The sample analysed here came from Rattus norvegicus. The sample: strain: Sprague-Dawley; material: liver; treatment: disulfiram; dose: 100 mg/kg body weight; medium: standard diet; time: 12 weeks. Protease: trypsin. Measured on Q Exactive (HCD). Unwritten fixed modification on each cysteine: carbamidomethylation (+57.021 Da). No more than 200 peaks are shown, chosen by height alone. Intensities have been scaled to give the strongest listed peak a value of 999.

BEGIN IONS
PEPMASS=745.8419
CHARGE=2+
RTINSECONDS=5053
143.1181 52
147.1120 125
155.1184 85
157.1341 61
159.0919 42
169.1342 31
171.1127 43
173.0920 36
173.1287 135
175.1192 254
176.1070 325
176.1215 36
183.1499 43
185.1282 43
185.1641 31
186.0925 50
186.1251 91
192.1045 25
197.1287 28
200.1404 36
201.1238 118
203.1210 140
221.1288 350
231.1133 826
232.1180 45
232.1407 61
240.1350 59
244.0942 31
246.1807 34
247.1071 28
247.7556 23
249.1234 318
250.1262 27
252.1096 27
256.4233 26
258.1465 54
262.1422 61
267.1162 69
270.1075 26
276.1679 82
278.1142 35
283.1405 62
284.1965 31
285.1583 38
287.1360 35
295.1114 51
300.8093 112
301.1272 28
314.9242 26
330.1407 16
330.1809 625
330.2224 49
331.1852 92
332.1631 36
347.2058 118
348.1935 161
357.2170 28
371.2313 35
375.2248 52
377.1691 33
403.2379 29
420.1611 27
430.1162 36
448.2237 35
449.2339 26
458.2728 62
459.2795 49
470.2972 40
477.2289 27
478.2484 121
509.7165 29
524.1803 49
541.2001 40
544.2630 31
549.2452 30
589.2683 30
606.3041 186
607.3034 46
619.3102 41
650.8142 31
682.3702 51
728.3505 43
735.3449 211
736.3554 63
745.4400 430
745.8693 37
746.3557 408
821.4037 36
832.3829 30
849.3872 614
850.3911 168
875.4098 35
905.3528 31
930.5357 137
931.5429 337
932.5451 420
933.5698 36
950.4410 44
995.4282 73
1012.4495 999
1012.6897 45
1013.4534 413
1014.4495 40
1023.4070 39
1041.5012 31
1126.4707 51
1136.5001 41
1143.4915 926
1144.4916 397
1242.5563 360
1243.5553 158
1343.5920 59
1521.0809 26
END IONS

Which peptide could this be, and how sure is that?
1) FTVMYNEQMATR, 0.99

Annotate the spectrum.
175.12 -> y1, 276.17 -> y2, 347.21 -> y3, 478.25 -> y4, 606.30 -> y5, 735.34 -> y6, 849.39 -> y7, 1012.45 -> y8, 1143.49 -> y9, 1242.56 -> y10, 1343.59 -> y11, 249.12 -> b2, 348.19 -> b3, 589.27 -> y5-NH3, 231.11 -> b2-H2O, 330.18 -> b3-H2O, 995.43 -> b8-H2O, 1126.47 -> b9-H2O, 221.13 -> a2, 173.09 -> internal-AT, 173.13 -> internal-TV-CO, 201.12 -> internal-TV, 244.09 -> internal-NE, 267.12 -> internal-MY-CO, 278.11 -> internal-YN, 295.11 -> internal-MY, 332.16 -> internal-TVM, 176.12 -> y1+i, 232.12 -> b2-H2O+i, 250.13 -> b2+i, 331.19 -> b3-H2O+i, 607.30 -> y5+i, 850.39 -> y7+i, 1013.45 -> y8+i, 1014.45 -> y8+2i, 1144.49 -> y9+i, 1243.56 -> y10+i

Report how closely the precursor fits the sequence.
The mass error is -0.1 ppm, as the calculated m/z is 745.8420.

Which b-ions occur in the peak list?
b2 and b3.

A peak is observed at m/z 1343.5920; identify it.
m/z 1343.5920 is assigned as y11, that is, the last 11 residues (TVMYNEQMATR), charge 1+.